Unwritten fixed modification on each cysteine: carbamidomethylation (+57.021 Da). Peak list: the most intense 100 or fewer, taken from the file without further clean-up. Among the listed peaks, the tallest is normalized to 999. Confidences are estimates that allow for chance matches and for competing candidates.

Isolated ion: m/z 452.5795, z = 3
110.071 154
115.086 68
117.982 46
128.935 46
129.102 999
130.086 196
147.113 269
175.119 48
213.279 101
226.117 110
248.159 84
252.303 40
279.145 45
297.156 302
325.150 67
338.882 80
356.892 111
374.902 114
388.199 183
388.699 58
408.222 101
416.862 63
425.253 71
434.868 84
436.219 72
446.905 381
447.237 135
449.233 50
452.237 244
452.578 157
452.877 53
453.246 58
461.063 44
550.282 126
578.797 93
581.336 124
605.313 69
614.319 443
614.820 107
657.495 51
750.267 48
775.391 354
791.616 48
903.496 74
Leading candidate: KAD(-h2o)GVKPQTNSTK [probable, 90%]
Modified residues: dehydration on D3; Theoretical neutral mass: 1354.7205 Da; Error: -2.8 ppm; Bonds covered: 9 of 12; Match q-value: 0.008; Taxon: Mus musculus; Measured neutral mass: 1354.717 Da; Order not shown by the fragments: G4-V5, P7-Q8, N10-S11
Peak annotations: 129.10 = y1-H2O+, 130.09 = y1-NH3+, 147.11 = y1+, 226.12 = internal PQ, 248.16 = y2+, 279.15 = b3-H2O+, 297.16 = b3+, 325.15 = internal AD(-h2o)GV, 388.20 = y7++, 388.70 = y7++ isotope, 436.22 = b5-NH3+, 446.91 = prec-NH3+++, 447.24 = prec-NH3+++ isotope, 449.23 = y4+, 452.58 = prec+++, 550.28 = y5+, 578.80 = y11++, 581.34 = b6+, 605.31 = b12++, 614.32 = y12++, 614.82 = y12++ isotope, 775.39 = y7+, 903.50 = y8+

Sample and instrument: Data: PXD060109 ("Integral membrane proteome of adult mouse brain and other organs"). Organism: Mus musculus. Sample conditions: genotype: wild type; material: forebrain; extract: integral membrane fraction (carbonate-extracted); time: adult. Digestion of the proteins employed trypsin.